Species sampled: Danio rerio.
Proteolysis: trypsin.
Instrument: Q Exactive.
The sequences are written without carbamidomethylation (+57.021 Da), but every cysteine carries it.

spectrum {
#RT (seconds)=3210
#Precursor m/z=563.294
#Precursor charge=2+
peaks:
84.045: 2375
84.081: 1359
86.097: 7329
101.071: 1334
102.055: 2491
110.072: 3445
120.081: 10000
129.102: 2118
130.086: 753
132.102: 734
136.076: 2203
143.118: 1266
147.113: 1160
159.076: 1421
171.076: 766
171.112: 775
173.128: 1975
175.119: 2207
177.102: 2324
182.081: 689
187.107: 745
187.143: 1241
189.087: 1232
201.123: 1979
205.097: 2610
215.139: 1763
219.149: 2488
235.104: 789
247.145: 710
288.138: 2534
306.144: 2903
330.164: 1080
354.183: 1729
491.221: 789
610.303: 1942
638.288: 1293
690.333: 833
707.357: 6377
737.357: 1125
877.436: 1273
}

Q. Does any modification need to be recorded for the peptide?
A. Nope.

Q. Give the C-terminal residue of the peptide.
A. Residue: arginine (R).

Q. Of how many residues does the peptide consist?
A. Number of residues: 10.

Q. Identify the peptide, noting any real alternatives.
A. GFTLPPHNSR 99%

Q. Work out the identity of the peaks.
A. 86.097: imm L/I | 110.072: imm H | 120.081: imm F | 175.119: y1 | 177.102: a2 | 187.143: internal TL-CO | 205.097: b2 | 215.139: internal TL | 306.144: b3 | 354.183: y6²⁺ | 610.303: y5 | 690.333: y6-NH3 | 707.357: y6

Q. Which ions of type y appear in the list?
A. y1, y5 and y6.